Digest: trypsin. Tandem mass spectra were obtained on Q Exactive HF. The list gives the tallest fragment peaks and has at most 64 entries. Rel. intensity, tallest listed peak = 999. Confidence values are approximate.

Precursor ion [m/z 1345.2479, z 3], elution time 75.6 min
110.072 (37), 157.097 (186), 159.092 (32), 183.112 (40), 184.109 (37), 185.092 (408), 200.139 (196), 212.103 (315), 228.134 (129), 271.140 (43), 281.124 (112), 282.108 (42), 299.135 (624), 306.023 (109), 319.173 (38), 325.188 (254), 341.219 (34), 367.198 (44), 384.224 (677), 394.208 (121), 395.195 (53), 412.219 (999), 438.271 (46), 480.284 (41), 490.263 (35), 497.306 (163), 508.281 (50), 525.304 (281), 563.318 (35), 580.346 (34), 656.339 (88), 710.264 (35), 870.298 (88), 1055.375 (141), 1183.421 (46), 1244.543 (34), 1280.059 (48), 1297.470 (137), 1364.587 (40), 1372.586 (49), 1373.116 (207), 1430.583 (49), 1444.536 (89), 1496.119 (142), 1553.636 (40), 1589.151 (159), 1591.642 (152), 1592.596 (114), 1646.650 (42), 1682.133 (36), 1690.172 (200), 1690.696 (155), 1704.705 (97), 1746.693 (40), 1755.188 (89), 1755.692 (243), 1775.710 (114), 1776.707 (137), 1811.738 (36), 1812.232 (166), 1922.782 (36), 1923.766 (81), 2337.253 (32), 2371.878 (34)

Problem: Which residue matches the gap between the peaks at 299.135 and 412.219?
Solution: That is a gap of 113.084, so it matches leucine or isoleucine (L/I) (residue mass 113.084).

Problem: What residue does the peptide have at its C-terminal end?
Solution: Arginine, i.e. R.

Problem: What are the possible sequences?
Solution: SPNIIMSDADMDWAVEQAHFALFFNQGQC(cam)C(cam)C(cam)AGSR (confidence 0.99)

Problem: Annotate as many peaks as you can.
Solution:
319.173 y3
710.264 y6
870.298 y7
1055.375 y9
1183.421 y10
1297.470 y11
1444.536 y12
1591.642 y13
1704.705 y14
1775.710 y15
1922.782 y16
1372.586 y23++
1755.188 y30++
1811.738 y31++
185.092 b2
299.135 b3
412.219 b4
525.304 b5
656.339 b6
1746.693 y30-NH3++
281.124 b3-H2O
282.108 b3-NH3
394.208 b4-H2O
395.195 b4-NH3
508.281 b5-NH3
157.097 a2
271.140 a3
384.224 a4
497.306 a5
184.109 internal PN-CO
200.139 internal NI-CO
212.103 internal PN
228.134 internal NI
325.188 internal PNI
438.271 internal PNII
110.072 imm. H
159.092 imm. W
1755.692 y30++ isotope
1776.707 y15 isotope

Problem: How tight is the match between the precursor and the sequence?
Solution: m/z (calc) = 1345.2443; error = +2.7 ppm.

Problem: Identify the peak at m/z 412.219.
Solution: For m/z 412.219, the assignment is b4: the first 4 residues (SPNI), charge 1+.

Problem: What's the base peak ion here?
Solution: m/z 412.219, ion b4, the first 4 residues (SPNI), charge 1+.